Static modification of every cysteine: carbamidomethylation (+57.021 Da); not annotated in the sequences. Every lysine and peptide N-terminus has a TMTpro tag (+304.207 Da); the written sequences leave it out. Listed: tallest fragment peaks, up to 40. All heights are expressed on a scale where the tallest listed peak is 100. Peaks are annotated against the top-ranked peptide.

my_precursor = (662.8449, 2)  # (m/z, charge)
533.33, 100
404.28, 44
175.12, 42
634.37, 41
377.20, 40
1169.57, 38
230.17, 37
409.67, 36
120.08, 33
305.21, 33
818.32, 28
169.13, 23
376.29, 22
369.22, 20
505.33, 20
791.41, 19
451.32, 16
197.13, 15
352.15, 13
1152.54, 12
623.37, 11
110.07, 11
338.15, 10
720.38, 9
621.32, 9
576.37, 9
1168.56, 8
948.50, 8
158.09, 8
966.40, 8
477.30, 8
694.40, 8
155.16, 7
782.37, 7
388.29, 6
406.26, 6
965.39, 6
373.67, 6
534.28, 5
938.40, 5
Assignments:
y1 175.12
y3 377.20
y7 791.41
b2 534.28
b3 621.32
b4 720.38
b6 948.50
y1-NH3 158.09
whole tag 305.21
Top candidate: NDSVLDMAR
ID confidence: almost certain, 99%
Molecular formula: C48[13C]7H94N14[15N]2O19S
Error: -1.9 ppm
Cleavages seen: 5 of 8
Order taken from the database: N1-D2, L5-D6, M7-A8

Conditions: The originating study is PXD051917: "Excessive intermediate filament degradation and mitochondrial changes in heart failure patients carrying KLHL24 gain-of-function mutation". Source species: Homo sapiens. Cleaved with trypsin. Fragmentation was carried out by HCD, with Orbitrap Exploris 480 as the instrument.